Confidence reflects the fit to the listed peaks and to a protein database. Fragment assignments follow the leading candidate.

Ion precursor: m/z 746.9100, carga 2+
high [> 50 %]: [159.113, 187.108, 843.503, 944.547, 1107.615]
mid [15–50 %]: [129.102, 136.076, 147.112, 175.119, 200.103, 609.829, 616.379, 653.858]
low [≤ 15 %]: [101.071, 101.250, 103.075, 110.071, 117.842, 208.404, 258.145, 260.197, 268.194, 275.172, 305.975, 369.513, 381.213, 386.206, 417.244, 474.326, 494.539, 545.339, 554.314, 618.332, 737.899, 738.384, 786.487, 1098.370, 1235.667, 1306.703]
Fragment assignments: Imm-Q (101.071), Imm-Y (136.076), a2 (159.113), y1 (175.119), b2 (187.108), int(AQ) (200.103), b3 (258.145), b4 (386.206), y3 (417.244), y4 (545.339), y10^2 (554.314), y11-NH3^2 (609.829), y5 (616.379), y11^2 (618.332), y12^2 (653.858), precursor-H2O^2 (737.899), precursor-NH3^2 (738.384), y7 (786.487), y8 (843.503), y9 (944.547), y10 (1107.615), y11 (1235.667), y12 (1306.703)
ID: SVAQYTGGIAKLER 0.99
Modified residues: none; Calculated monoisotopic mass: 1491.8045 Da; Intensity explained: 79%; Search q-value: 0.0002

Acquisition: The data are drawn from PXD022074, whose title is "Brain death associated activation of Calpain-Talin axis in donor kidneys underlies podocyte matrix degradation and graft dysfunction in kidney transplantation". The sample was prepared from Homo sapiens. Conditions of this sample: run type: fraction series; material: kidney cortex biopsy, pooled; fraction: gel slice 13. Cleaved with trypsin. For these measurements the instrument was Q Exactive HF.